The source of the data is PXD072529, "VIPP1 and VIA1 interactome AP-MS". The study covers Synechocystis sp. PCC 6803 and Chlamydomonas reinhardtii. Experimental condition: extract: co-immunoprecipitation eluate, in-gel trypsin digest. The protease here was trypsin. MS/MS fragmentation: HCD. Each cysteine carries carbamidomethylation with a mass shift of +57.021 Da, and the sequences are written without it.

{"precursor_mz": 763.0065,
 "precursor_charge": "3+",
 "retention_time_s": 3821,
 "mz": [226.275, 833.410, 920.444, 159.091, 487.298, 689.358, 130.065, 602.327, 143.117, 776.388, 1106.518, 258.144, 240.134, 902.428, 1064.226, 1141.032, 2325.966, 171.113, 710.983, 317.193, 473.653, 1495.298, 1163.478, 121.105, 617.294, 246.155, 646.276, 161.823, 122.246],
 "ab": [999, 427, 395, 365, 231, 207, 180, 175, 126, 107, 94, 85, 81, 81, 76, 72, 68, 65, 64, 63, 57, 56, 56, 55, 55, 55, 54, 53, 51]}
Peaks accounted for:
  143.117 a2
  159.091 immonium W
  171.113 b2
  240.134 b3-H2O
  246.155 y2
  258.144 b3
  317.193 y3
  487.298 y5
  602.327 y6
  689.358 y7
  776.388 y8
  833.410 y9
  902.428 y10-H2O
  920.444 y10
  1106.518 y11
  1163.478 b14-H2O
Shortlist:
1) GLSADSSSGSSSGTWSGSSN[Deamidated]GLAAR [highly likely, 90%]
Monoisotopic mass: 2285.9996 Da | Precursor error: -0.9 ppm | Backbone bonds with an ion: 11 of 24 | Taxon: Chlamydomonas reinhardtii